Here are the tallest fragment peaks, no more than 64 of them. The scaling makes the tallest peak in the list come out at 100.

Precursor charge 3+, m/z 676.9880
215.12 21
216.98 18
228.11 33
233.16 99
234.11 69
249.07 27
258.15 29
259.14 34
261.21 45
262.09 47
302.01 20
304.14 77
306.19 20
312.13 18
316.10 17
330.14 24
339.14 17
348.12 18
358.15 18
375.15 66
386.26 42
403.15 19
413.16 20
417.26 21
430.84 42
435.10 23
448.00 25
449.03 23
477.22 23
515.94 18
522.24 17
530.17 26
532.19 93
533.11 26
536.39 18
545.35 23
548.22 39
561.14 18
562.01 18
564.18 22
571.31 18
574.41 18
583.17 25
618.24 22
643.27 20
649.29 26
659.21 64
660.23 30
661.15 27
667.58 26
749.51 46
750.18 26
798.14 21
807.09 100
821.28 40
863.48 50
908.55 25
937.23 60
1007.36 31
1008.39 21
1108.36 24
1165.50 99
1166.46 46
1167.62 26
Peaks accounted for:
y3 435.10
y4 532.19
y6 821.28
y7 1007.36
y8 1108.36
y9 1165.50
y9^2 583.17
y11^2 750.18
y12^2 807.09
y13^2 863.48
y14^2 937.23
b3 304.14
b4 417.26
y2-NH3 258.15
y5-H2O 643.27
y4 M+1 533.11
y7 M+1 1008.39
y9 M+1 1166.46
Proposed peptide: GVFLNFWGTWC(+57.02)EPC(+57.02)KK [very high]
Precursor mass error: +1.8 ppm
Matched intensity: 38%
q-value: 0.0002
Source protein: Thiol-disulfide oxidoreductase ResA (resA, P35160)
Location: 64-79
Species: Bacillus subtilis
Precursor neutral mass: 2027.942 Da
Residues the ladder does not order: G1-V2, F6-W7, C11-E12, C14-K16

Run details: The sample material stems from Bacillus subtilis subsp. subtilis NCIB 3610 = ATCC 6051 = DSM 10. Sample details: strain: NCIB 3610; material: pellicle biofilm cells; time: 32 h. The proteins were cleaved with trypsin. Fragmentation mode: HCD. Fragment tolerance: 0.5 m/z.